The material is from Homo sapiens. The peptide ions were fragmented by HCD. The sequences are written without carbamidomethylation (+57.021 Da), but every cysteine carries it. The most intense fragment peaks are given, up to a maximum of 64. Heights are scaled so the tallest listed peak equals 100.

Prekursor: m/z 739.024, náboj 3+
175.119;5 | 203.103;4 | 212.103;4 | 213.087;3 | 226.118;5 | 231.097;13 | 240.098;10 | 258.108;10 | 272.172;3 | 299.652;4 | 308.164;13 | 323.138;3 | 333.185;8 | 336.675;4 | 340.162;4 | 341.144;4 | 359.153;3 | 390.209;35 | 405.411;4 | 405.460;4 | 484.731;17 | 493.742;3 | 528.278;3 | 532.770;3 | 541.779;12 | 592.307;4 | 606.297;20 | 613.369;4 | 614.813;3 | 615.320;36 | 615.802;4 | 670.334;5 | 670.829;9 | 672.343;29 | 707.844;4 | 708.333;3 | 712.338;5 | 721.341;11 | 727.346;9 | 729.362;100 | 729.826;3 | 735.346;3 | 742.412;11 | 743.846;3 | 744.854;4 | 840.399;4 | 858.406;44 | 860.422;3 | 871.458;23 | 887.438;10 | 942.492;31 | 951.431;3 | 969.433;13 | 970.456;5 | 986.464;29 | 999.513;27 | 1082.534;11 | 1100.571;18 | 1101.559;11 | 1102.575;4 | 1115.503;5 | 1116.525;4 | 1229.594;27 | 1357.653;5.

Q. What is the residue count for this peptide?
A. Its length is 21 residues.

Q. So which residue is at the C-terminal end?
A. Residue: arginine (R).

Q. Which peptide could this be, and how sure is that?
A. {"TELRIEEAGTEQEGGPQGGTR": 0.99}

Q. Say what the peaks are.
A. y1 = 175.119; a2 = 203.103; int GGP = 212.103; b2-H2O = 213.087; int PQ = 226.118; b2 = 231.097; int EQ-H2O = 240.098; int EQ = 258.108; y6-NH3^2 = 299.652; y6^2 = 308.164; y3 = 333.185; y7^2 = 336.675; int GGPQ = 340.162; int EGGP = 341.144; int TEQ = 359.153; y4 = 390.209; y10-H2O^2 = 484.731; y10^2 = 493.742; int RIEE = 528.278; b10-H2O^2 = 541.779; b11-H2O^2 = 606.297; b5 = 613.369; y6 = 615.320; b12-H2O^2 = 670.334; b12-NH3^2 = 670.829; y7 = 672.343; y8-NH3 = 712.338; y8 = 729.362; b13-NH3^2 = 735.346; b6 = 742.412; b13^2 = 743.846; y9-H2O = 840.399; y9 = 858.406; b7 = 871.458; b8 = 942.492; y10-NH3 = 969.433; b19^2 = 970.456; y10 = 986.464; b9 = 999.513; b10-H2O = 1082.534; b10 = 1100.571; y11 = 1115.503; b11 = 1229.594; b12 = 1357.653

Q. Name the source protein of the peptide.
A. KN motif and ankyrin repeat domain-containing protein 4 (KANK4, Q5T7N3), residues 497 to 517.

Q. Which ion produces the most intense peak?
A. The peak at m/z 729.362 belongs to y8, i.e. the last 8 residues (GGPQGGTR), charge 1+.

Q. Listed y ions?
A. y1, y3, y4, y6, y7, y8, y9, y10 and y11.